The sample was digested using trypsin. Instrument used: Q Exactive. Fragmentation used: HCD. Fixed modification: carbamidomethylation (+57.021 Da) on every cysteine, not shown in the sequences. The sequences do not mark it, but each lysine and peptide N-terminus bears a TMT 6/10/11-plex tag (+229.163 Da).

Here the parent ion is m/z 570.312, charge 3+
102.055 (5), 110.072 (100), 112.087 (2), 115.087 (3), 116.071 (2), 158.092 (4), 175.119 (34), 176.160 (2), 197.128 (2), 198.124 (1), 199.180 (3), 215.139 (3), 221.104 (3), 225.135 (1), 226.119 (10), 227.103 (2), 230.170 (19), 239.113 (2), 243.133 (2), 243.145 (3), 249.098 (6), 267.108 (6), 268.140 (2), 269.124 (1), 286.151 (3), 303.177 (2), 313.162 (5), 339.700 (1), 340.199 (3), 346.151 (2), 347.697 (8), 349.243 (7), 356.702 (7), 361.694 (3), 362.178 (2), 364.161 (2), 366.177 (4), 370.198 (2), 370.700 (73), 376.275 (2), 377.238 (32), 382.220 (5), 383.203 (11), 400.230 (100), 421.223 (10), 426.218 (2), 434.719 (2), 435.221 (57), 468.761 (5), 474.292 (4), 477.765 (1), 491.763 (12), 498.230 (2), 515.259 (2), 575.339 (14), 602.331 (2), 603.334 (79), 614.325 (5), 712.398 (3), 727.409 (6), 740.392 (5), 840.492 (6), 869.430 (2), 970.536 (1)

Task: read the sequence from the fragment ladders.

Precursor m/z 570.312 at 3+ works out to 1707.914 Da neutral mass.

Beginning at water plus a proton (19.018), read the y ions from the C-terminus:
y1 175.119: +156.101 = R
y2 303.177: +128.058 = Q
y3 400.230: +97.053 = P
y4 515.259: +115.029 = D
y5 614.325: +99.066 = V
y6 727.409: +113.084 = L/I
y7 840.492: +113.083 = L/I
From the last y ion to the intact peptide (MH+): 868.43 = a gap (residues unknown)

Beginning at a proton (1.007), read the b ions from the N-terminus:
b1 377.238: +376.231 = F with the terminal +229.16
b2 474.292: +97.054 = P
b3 603.334: +129.042 = E
b4 740.392: +137.058 = H
b5 869.430: +129.038 = E

matched_peptide = FPEHELIVDPQR; calculated_mass = 1707.915 Da. The mass differences alone cannot distinguish L from I.

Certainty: 0.99
Marked peaks:
400.230 → y3
110.072 → imm H
603.334 → b3
370.700 → b4(2+)
435.221 → b5(2+)
175.119 → y1
377.238 → b1
230.170 → intact tag
575.339 → a3
491.763 → b6(2+)
383.203 → y3-NH3
226.119 → int PQ
349.243 → a1
727.409 → y6
267.108 → int EH
840.492 → y7
249.098 → int EH-H2O
382.220 → y3-H2O
740.392 → b4
102.055 → imm E
614.325 → y5
158.092 → y1-NH3
474.292 → b2
215.139 → int EL-CO
361.694 → b4-H2O(2+)
286.151 → y2-NH3
712.398 → a4
243.133 → int EL
112.087 → imm R-NH3
239.113 → int EH-CO
227.103 → int PE
515.259 → y4
426.218 → b5-H2O(2+)
869.430 → b5
498.230 → y4-NH3
303.177 → y2
364.161 → int PEH
346.151 → int PEH-H2O
198.124 → int PQ-CO